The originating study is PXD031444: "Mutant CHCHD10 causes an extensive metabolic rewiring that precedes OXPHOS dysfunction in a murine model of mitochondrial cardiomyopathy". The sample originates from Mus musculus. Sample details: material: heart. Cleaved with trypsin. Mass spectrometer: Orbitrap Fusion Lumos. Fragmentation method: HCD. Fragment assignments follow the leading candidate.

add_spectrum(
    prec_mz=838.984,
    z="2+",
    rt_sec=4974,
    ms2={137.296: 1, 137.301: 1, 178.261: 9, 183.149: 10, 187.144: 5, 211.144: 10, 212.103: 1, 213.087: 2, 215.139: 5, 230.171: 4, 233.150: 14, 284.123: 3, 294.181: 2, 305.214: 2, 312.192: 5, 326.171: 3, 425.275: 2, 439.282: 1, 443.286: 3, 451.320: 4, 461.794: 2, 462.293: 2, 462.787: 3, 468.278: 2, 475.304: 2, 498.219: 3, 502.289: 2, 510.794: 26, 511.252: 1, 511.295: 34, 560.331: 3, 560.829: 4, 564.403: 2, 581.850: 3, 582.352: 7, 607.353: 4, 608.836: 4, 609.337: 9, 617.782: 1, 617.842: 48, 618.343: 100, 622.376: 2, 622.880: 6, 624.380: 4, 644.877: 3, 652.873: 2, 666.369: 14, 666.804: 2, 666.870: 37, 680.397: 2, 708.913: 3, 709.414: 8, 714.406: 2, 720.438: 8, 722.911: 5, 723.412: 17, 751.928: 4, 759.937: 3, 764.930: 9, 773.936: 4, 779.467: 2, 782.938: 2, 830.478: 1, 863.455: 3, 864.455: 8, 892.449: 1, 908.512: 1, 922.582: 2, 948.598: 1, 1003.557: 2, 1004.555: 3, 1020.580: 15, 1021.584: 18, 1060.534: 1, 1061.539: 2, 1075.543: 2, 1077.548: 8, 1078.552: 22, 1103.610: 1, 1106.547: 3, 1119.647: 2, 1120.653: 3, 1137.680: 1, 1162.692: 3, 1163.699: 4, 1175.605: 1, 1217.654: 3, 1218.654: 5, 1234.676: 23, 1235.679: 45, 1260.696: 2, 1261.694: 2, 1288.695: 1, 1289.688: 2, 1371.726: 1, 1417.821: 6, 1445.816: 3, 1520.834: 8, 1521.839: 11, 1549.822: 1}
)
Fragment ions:
* 617.842 = b8++
* 510.794 = b6++
* 1234.676 = b8
* 1021.584 = b6 M+1
* 1020.580 = b6
* 666.369 = b9++
* 233.150 = y2
* 720.438 = b3-NH3
* 215.139 = y2-H2O
* 722.911 = b10++
* 312.192 = internal-PLT
* 607.353 = b2-NH3
* 560.829 = b7++ M+1
* 624.380 = b2
* 608.836 = b8-H2O++
* 284.123 = internal-PAD
* 443.286 = y4
* 1217.654 = b8-NH3
* 498.219 = internal-PADVD
* 560.331 = b7++
* 326.171 = internal-DPL
* 1003.557 = b6-NH3
* 468.278 = b1
* 425.275 = y4-H2O
* 294.181 = internal-PLT-H2O
* 1119.647 = b7
* 305.214 = intact tag
Best candidate: (+304.21)-YRIPADVDPLTI
Assignment confidence: 99%
Next best: none found
Formula: C71[13C]7H126N16[15N]2O22 | Calculated monoisotopic mass: 1675.9470 Da | Share of listed intensity explained: 32% | Cleavages seen: 7 of 11 | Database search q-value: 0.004 | Cleavage: one end was not made by the enzyme | Residues whose order the peaks leave open: I3-D6, T11-I12